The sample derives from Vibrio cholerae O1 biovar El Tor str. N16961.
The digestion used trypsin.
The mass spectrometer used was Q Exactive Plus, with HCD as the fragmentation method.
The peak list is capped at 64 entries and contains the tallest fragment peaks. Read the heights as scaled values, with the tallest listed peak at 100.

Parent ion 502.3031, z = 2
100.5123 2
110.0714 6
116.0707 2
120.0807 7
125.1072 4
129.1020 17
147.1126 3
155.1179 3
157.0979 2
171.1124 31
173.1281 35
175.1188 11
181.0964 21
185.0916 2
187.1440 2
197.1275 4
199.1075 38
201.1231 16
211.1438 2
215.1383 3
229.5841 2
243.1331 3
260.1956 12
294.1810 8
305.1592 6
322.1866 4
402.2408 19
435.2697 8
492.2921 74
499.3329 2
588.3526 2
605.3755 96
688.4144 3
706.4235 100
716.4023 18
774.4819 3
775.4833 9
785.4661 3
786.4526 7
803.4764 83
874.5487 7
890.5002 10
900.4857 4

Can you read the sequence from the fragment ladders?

The neutral mass is 1002.592 Da for the 2+ precursor at m/z 502.3031.

y series, read from the C-terminus, beginning at water plus a proton (19.018):
y1 175.1188: +156.1010 = R
y2 322.1866: +147.0678 = F
y3 435.2697: +113.0831 = L/I
y4 492.2921: +57.0224 = G
y5 605.3755: +113.0834 = L/I
y6 706.4235: +101.0480 = T
y7 803.4764: +97.0529 = P
y8 890.5002: +87.0238 = S
Between the last y ion and the whole peptide (MH+): 113.10 = L/I

LSPTLGLFR matches; calculated mass 1002.586 Da. The masses do not tell L from I, so that choice is not read from the ladders.

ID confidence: 99%
Assigned peaks: y6+ = 706.42, y5+ = 605.38, y7+ = 803.48, y4+ = 492.29, PT internal = 199.11, a2+ = 173.13, LG internal = 171.11, PT-H2O internal = 181.10, y7++ = 402.24, b2+ = 201.12, y1+ = 175.12, y8+ = 890.50, y3+ = 435.27, y7-NH3+ = 786.45, imm F = 120.08, y2-NH3+ = 305.16, y2+ = 322.19, TL-H2O internal = 197.13, y6-H2O+ = 688.41, y7-H2O+ = 785.47, TL internal = 215.14, y5-NH3+ = 588.35, TL-CO internal = 187.14, SP-CO internal = 157.10, SP internal = 185.09